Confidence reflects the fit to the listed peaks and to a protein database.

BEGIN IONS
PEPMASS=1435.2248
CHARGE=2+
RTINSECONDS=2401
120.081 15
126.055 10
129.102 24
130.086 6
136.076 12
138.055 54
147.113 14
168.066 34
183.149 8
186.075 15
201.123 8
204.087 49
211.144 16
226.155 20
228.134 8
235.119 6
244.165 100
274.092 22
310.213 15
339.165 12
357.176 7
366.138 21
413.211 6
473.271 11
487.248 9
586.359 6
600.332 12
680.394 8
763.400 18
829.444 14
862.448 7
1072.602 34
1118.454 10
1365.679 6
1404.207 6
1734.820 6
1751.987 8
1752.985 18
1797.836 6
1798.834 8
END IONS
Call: (carb)-VVSM(ox)DENFHPLNELIPLVYIQDPK
Match probability: 0.35
Measured neutral mass: 2868.435 Da
Identified fragments: 147.11 [y1], 244.17 [y2], 487.25 [y4], 600.33 [y5], 763.40 [y6], 1072.60 [y9], 1751.99 [y15], 1118.45 [b9], 1797.84 [b15], 129.10 [y1-H2O], 130.09 [y1-NH3], 226.16 [y2-H2O], 310.21 [int(PLV)], 339.17 [int(LNE-H2O)], 357.18 [int(LNE)], 473.27 [int(PLVY)], 586.36 [int(PLVYI)], 680.39 [int(PLNELI)], 120.08 [imm(F)], 136.08 [imm(Y)], 1798.83 [b15 M+1]

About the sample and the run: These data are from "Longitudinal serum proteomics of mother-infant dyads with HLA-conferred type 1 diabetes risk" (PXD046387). The biological material was derived from Homo sapiens. Serum diluted in 8 M urea, reduced (DTT), alkylated (IAA), trypsin digested, SepPak desalted; 500 ng on EASY-nLC 1200 with 40 cm C18 column, Q Exactive HF, data-dependent top-15 HCD. Proteolytic enzyme: trypsin. Spectra from Q Exactive HF, fragmentation method HCD.